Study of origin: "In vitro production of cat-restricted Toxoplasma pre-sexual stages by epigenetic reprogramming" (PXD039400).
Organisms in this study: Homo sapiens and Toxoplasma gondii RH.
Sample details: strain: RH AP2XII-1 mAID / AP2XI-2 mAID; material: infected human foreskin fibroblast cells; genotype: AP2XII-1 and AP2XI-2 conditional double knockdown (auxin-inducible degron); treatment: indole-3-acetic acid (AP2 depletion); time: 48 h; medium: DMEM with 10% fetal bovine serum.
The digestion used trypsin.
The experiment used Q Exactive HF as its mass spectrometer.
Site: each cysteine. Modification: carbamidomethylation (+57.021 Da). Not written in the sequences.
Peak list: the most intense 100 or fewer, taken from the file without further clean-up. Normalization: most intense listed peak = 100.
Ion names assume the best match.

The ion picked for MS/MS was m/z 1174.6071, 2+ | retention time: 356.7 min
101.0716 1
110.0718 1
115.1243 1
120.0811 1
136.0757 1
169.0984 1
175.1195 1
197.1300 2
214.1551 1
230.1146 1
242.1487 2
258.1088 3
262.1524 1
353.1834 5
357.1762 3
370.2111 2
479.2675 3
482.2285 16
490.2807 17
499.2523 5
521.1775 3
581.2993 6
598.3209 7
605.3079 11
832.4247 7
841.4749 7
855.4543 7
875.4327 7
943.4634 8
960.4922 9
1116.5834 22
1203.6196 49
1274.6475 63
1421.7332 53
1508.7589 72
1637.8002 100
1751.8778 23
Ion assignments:
y1 +R: 175.1195
y4 +ALM: 490.2807
y5 +D: 605.3079
y8 +QQV: 960.4922
y10 +GV: 1116.5834
y11 +S: 1203.6196
y12 +A: 1274.6475
y13 +F: 1421.7332
y14 +S: 1508.7589
y15 +E: 1637.8002
b2 +QI: 242.1487
b3 +Q: 370.2111
b4 +E: 499.2523
b5 +V: 598.3209
y8-NH3: 943.4634
b3-NH3: 353.1834
b4-NH3: 482.2285
b5-NH3: 581.2993
a1: 101.0716
a2: 214.1551
internal-QE-CO: 230.1146
internal-QE: 258.1088
internal-QEV: 357.1762
Imm-F: 120.0811
Putative IDs:
1. QIQEVIESFASGVQQVDALMR	0.99
PTMs: none | Mass error: +6.6 ppm | Explained intensity: 88% | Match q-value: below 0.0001 | Organism: Toxoplasma gondii | Order not fixed by the main ion series: Q1-I2, G12-V13, Q14-V16, A18-M20